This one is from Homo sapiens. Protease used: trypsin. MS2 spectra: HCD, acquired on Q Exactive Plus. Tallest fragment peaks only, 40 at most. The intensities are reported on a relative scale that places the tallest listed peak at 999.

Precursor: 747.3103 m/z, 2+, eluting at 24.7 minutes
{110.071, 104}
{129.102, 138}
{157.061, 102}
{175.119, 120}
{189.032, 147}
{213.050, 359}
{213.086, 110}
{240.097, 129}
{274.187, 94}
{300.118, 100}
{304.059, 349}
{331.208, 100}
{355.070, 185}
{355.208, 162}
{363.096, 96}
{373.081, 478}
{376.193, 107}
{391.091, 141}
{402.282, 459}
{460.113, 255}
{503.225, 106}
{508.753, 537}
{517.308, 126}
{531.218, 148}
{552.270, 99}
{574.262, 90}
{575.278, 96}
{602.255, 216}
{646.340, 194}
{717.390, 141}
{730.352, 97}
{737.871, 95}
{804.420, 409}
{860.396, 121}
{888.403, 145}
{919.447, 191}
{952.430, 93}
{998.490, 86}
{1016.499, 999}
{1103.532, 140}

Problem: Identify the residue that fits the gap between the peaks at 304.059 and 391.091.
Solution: The gap is 87.032, which matches serine (S), residue mass 87.032.

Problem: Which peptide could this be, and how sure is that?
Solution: [Formyl]-C[Carbamidomethyl]DSSPDSAEDVRK
Assignment confidence: 90%
Not ruled out: none found

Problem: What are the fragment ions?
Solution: 402.282 is y3 +VRK, 517.308 is y4 +D, 717.390 is y6 +AE, 804.420 is y7 +S, 919.447 is y8 +D, 1016.499 is y9 +P, 508.753 is y9^2, 1103.532 is y10 +S, 552.270 is y10^2, 189.032 is b1 +[Formyl]-C[Carbamidomethyl], 304.059 is b2 +D, 391.091 is b3 +S, 129.102 is y1-18, 998.490 is y9-18, 373.081 is b3-18, 460.113 is b4-18, 363.096 is a3, 213.086 is int(PD), 300.118 is int(SPD)

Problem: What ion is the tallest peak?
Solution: You are looking at y9 at m/z 1016.499, which corresponds to the last 9 residues (PDSAEDVRK), charge 1+.

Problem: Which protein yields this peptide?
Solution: Alpha-2-HS-glycoprotein (AHSG, P02765), residues 132 to 144; the same sequence is also encoded elsewhere (other genes: 1).